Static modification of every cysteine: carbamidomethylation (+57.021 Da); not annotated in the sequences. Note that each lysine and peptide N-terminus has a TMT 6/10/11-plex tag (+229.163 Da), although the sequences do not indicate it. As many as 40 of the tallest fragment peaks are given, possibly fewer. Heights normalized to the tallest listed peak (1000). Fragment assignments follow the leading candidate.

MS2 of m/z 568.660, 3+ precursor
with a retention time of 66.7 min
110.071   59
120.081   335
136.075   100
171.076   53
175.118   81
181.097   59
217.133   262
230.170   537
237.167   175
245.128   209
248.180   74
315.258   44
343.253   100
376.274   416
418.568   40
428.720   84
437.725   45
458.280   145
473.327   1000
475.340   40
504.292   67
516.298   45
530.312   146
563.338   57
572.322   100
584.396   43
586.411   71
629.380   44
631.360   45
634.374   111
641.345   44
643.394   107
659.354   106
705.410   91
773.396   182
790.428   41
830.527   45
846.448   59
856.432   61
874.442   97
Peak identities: 473.327 -> y2 | 230.170 -> cleaved tag | 376.274 -> y1 | 120.081 -> imm F | 217.133 -> PF-CO internal | 245.128 -> PF internal | 773.396 -> b5 | 237.167 -> y2++ | 458.280 -> b2 | 659.354 -> b4 | 343.253 -> b1 | 572.322 -> b3 | 874.442 -> b6 | 586.411 -> y3 | 856.432 -> b6-H2O | 846.448 -> a6 | 830.527 -> y5 | 631.360 -> a4 | 641.345 -> b4-H2O | 315.258 -> a1
Shortlist:
  IDNSNTPFLPK, very strong, 99%
Mods: only the fixed ones; Theoretical neutral mass: 1702.9660 Da; Intensity explained: 74%; Cleavages seen: 9 of 10; Protein match: Exosome complex component 10 (Exosc10, P56960); Residues: 191-201; Species: Mus musculus; Neutral mass: 1702.958 Da

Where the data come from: The material is from Mus musculus. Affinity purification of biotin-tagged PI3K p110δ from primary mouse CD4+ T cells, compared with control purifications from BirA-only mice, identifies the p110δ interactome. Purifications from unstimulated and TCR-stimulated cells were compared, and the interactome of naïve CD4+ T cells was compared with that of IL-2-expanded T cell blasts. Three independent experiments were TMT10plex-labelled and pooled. The sample: material: CD4+ T cell blasts; extract: streptavidin affinity purification; mixed: p110δ-AviTag vs control pull-down, unstimulated vs TCR-stimulated. Digestion: trypsin. The mass spectrometer used was Q Exactive Plus, with HCD as the fragmentation method.